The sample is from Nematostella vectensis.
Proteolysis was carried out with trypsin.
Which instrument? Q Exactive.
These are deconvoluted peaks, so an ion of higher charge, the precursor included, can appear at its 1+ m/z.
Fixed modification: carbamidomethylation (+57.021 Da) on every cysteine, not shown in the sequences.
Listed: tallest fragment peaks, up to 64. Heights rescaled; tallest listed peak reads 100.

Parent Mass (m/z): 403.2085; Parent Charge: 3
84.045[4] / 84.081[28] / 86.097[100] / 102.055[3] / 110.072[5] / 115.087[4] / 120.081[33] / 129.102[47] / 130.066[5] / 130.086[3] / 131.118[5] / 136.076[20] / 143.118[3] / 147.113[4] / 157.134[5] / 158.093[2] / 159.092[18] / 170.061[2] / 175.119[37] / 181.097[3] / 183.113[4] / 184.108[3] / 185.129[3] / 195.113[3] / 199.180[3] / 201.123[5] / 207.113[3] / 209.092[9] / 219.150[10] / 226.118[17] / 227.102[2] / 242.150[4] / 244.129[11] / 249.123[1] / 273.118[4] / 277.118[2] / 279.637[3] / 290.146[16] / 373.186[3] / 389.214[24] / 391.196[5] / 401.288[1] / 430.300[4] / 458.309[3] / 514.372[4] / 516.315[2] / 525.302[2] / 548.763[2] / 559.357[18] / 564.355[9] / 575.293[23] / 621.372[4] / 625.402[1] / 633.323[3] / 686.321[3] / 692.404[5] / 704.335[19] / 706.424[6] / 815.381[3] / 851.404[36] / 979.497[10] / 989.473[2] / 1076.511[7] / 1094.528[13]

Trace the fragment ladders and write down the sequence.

The neutral mass calculated from the precursor m/z 403.2085 and charge 3+ is 1206.604 Da.

Beginning at water plus a proton (19.018), read the y ions from the C-terminus:
y1 175.119: +156.101 = R
y2 290.146: +115.027 = D
y3 389.214: +99.068 = V
y4 575.293: +186.079 = W
y5 704.335: +129.042 = E
y6 851.404: +147.069 = F
y7 979.497: +128.093 = K
y8 1094.528: +115.031 = D
Going from the last y ion to the whole peptide (MH+): 113.08 = L/I

It matches LDKFEWVDR, which is 1206.603 Da by calculation. Telling L from I takes more than these masses.

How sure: 99%
Labelled peaks: {"175.12": "y1", "290.15": "y2", "389.21": "y3", "195.11": "y3²⁺", "575.29": "y4", "704.34": "y5", "851.40": "y6", "979.50": "y7", "1094.53": "y8", "633.32": "b5", "158.09": "y1-NH3", "273.12": "y2-NH3", "279.64": "y4-NH3²⁺", "686.32": "y5-H2O", "1076.51": "y8-H2O", "244.13": "b4-NH3²⁺", "201.12": "a2", "249.12": "int(FE-CO)", "277.12": "int(FE)", "391.20": "int(DKF)", "84.05": "Imm-E-H2O", "84.08": "Imm-K-NH3", "86.10": "Imm-L/I", "102.06": "Imm-E", "120.08": "Imm-F", "159.09": "Imm-W"}